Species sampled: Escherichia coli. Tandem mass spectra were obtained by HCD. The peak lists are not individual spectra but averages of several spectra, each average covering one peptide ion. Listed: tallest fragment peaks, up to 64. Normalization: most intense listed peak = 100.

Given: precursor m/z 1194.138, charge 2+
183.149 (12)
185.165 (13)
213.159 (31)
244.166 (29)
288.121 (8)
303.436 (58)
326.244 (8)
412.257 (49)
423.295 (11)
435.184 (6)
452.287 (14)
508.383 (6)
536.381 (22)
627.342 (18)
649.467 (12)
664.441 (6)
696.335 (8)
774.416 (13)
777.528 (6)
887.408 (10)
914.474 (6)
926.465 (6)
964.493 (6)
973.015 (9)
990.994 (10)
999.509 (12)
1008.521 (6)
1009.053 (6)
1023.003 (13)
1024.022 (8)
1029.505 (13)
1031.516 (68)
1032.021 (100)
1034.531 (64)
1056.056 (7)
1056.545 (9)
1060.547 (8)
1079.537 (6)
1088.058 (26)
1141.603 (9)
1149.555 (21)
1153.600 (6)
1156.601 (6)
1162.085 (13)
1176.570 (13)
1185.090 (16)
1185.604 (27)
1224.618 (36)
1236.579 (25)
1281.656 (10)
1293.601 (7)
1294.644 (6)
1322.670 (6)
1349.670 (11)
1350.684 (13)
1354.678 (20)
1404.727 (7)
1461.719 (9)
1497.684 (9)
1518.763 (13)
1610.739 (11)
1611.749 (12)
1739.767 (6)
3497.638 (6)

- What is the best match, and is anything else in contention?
  VILPLLQNM[Oxidation]LSDPYFSQPAPK, firm

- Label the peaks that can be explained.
  185.165: a2, 213.159: b2, 244.166: y2, 326.244: b3, 412.257: y4, 423.295: b4, 452.287: internal PLLQ, 508.383: a5, 536.381: b5, 627.342: y6, 649.467: b6, 774.416: y7, 777.528: b7, 926.465: y16^2, 999.509: y18-64^2, 1023.003: y18-17^2, 1031.516: y18^2, 1032.021: y18^2 13C, 1034.531: y9, 1056.056: y19-64^2, 1056.545: y19-64^2 13C, 1079.537: y19-17^2, 1088.058: y19^2, 1149.555: y10, 1185.604: p-17^2, 1236.579: y11, 1349.670: y12, 1350.684: y12 13C, 1610.739: y14, 1611.749: y14 13C

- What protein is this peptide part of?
  Anhydro-N-acetylmuramic acid kinase (anmK, P77570), residues 219 to 239.

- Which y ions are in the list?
  y2, y4, y6, y7, y9, y10, y11, y12, y14, y16, y18 and y19.